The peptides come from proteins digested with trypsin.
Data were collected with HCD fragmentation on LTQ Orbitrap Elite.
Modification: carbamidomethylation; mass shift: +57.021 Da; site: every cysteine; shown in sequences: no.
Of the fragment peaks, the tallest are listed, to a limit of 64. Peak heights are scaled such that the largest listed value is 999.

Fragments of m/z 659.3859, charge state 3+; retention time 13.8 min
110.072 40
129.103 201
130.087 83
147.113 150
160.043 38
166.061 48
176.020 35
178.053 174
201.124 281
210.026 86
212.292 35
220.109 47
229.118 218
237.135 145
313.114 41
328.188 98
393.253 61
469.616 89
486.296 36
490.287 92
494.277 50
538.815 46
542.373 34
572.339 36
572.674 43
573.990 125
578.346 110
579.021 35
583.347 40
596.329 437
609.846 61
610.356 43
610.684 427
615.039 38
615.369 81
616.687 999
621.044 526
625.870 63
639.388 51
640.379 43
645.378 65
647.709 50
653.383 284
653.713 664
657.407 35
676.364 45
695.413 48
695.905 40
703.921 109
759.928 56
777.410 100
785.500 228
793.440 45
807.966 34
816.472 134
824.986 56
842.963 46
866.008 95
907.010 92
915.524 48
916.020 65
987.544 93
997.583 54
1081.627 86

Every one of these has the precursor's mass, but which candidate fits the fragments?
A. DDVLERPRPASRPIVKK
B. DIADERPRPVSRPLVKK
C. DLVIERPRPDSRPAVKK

Option C.

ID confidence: 0.99
Peak annotations:
147.113  y1 +K
785.500  y7
393.253  y7++
997.583  y9 +PD
625.870  y11++ +PR
703.921  y12++ +R
824.986  y14++ +IE
583.347  y15+++ +V
621.044  y16+++ +L
229.118  b2 +DL
328.188  b3 +V
490.287  b8++
538.815  b9++ +P
596.329  b10++ +D
915.524  b16++
129.103  y1-H2O
130.087  y1-NH3
695.413  y12-NH3++
759.928  y13-NH3++
816.472  y14-NH3++
866.008  y15-NH3++
842.963  b15-NH3++
907.010  b16-NH3++
201.124  a2
653.383  precursor-H2O+++
653.713  precursor-NH3+++
916.020  b16++ isotope